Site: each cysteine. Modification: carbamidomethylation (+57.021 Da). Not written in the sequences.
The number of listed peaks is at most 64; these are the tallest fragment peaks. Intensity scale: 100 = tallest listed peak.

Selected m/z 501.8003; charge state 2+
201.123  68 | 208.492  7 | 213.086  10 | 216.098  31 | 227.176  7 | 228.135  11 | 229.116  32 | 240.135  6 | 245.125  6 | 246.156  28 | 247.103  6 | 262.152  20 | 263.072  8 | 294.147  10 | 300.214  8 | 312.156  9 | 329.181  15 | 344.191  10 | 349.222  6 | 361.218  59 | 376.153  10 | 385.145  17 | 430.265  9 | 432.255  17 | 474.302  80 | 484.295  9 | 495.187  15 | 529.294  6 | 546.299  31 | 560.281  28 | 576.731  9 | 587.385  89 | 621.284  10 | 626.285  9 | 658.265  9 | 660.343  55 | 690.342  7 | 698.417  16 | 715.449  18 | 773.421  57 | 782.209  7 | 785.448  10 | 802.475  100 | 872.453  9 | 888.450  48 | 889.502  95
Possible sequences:
* LSSQLIVSR, very strong, 99%
Mods: none; Molecular formula: C43H79N13O14; Mass error: -0.9 ppm; Bond coverage: 7 of 8; Protein match: Phycobiliprotein ApcE (apcE, O68973); Residues: 62-70
Matched peaks:
- 802.475: y7
- 889.502: y8
- 587.385: y5
- 474.302: y4
- 201.123: b2
- 361.218: y3
- 216.098: internal SQ
- 262.152: y2
- 715.449: y6
- 698.417: y6-NH3
- 329.181: internal SQL
- 344.191: y3-NH3
- 785.448: y7-NH3
- 227.176: internal LI
- 245.125: y2-NH3
- 529.294: b5
- 349.222: y6-H2O++

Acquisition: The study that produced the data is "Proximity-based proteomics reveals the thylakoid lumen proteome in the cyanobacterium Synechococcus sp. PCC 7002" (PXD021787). Organisms in this study: Synechococcus sp. and Picosynechococcus sp. PCC 7002. Experimental condition: strain: PCC 7002; material: cells; medium: A+ medium, 37 °C, continuous light; treatment: biotin-phenol 2.5 mM 30 min then H2O2 10 mM 1 min (APEX2 labelling); extract: streptavidin enrichment of biotinylated proteins, on-bead trypsin digest. Digestion protease: trypsin. Which instrument? Q Exactive HF-X. Peaks come from MaxQuant's processed lists, in which most multiply charged fragments are given as 1+.